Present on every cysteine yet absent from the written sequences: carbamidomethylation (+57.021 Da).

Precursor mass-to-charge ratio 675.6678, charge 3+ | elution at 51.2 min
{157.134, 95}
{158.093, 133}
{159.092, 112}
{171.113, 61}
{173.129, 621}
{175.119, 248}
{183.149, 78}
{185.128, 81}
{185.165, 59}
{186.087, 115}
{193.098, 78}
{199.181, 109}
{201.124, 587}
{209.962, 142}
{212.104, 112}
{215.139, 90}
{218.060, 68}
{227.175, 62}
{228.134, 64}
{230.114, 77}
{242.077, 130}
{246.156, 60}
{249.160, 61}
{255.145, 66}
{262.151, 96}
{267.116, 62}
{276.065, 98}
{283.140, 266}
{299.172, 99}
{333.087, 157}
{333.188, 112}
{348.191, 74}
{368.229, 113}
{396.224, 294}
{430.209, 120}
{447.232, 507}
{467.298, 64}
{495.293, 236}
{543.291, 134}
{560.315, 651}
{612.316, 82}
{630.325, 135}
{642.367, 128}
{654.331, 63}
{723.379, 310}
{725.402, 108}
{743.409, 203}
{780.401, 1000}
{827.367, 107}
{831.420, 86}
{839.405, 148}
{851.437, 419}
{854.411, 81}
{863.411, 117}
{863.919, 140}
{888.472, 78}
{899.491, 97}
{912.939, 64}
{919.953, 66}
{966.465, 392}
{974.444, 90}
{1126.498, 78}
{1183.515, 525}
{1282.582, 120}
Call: TVFPGGALVGCDAGYLNASR (high)
Monoisotopic mass: 2023.9786 Da; Precursor error: +1.5 ppm; Intensity explained: 78%; Cleavages seen: 15 of 19; Protein match: Electron transfer flavoprotein-ubiquinone oxidoreductase (fixC, Q0KC07); Residues: 325-344; Species: Cupriavidus necator; Neutral mass: 2023.982 Da; Residues the ladder does not order: T1-V2, P4-A7
Peak annotations:
{157.134, 95} = internal AL-CO
{158.093, 133} = y1-NH3
{159.092, 112} = unknown
{171.113, 61} = unknown
{173.129, 621} = a2
{175.119, 248} = y1
{183.149, 78} = unknown
{185.128, 81} = internal AL
{185.165, 59} = unknown
{186.087, 115} = internal NA
{193.098, 78} = unknown
{199.181, 109} = unknown
{201.124, 587} = b2
{209.962, 142} = unknown
{212.104, 112} = internal PGG
{215.139, 90} = unknown
{218.060, 68} = internal GC
{227.175, 62} = unknown
{228.134, 64} = internal LN
{230.114, 77} = unknown
{242.077, 130} = unknown
{246.156, 60} = unknown
{249.160, 61} = unknown
{255.145, 66} = unknown
{262.151, 96} = y2
{267.116, 62} = unknown
{276.065, 98} = internal CD
{283.140, 266} = internal PGGA
{299.172, 99} = internal LNA
{333.087, 157} = internal GCD
{333.188, 112} = y3
{348.191, 74} = b3
{368.229, 113} = unknown
{396.224, 294} = internal PGGAL
{430.209, 120} = y4-NH3
{447.232, 507} = y4
{467.298, 64} = unknown
{495.293, 236} = internal PGGALV
{543.291, 134} = y5-NH3
{560.315, 651} = y5
{612.316, 82} = b7-H2O
{630.325, 135} = b7
{642.367, 128} = unknown
{654.331, 63} = unknown
{723.379, 310} = y6
{725.402, 108} = b8-H2O
{743.409, 203} = b8
{780.401, 1000} = y7
{827.367, 107} = unknown
{831.420, 86} = unknown
{839.405, 148} = y17^2+
{851.437, 419} = y8
{854.411, 81} = unknown
{863.411, 117} = unknown
{863.919, 140} = unknown
{888.472, 78} = unknown
{899.491, 97} = b10
{912.939, 64} = y18^2+
{919.953, 66} = unknown
{966.465, 392} = y9
{974.444, 90} = unknown
{1126.498, 78} = y10
{1183.515, 525} = y11
{1282.582, 120} = y12

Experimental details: Sample species: Cupriavidus necator H16. Conditions of this sample: strain: H16 (DSM 428); genome: GCA_000009285.2; material: whole cells; setting: chemostat steady state; medium: minimal medium, ammonium limitation (fructose carbon source); dilution rate: 0.20 per hour. Enzyme used for proteolysis: trypsin. MS/MS on Q Exactive HF, fragmentation by HCD.